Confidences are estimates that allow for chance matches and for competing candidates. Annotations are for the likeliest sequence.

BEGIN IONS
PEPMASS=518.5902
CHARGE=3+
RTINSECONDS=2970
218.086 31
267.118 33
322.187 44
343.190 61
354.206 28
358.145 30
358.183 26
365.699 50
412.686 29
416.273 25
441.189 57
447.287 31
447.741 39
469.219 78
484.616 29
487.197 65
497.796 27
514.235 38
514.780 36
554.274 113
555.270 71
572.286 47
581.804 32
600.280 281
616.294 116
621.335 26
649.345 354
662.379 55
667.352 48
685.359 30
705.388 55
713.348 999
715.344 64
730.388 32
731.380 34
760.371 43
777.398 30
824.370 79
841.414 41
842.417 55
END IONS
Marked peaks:
- y2, 322.187
- b3, 358.145
- y6-17^2, 412.686
- y3, 469.219
- b4, 487.197
- a5, 572.286
- b5, 600.280
- y4, 616.294
- y5-64, 649.345
- y10^2, 667.352
- b6, 713.348
- y6-64, 777.398
- y6-17, 824.370
- b7, 841.414
Best candidate: YGHT(+27.99)LIQPFM(+15.99)FR (confidence 0.45); alternatively (+27.99)-YGHTLIQPFM(+15.99)FR (confidence 0.20)
Measured neutral mass: 1552.749 Da

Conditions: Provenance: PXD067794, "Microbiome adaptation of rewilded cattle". Species: Bos taurus. Sample details: material: feces; setting: rewilded free-ranging herd, forest and coastal foraging; extract: microbial cell protein, in-gel tryptic digest. Proteins were digested with trypsin. Run on timsTOF Pro.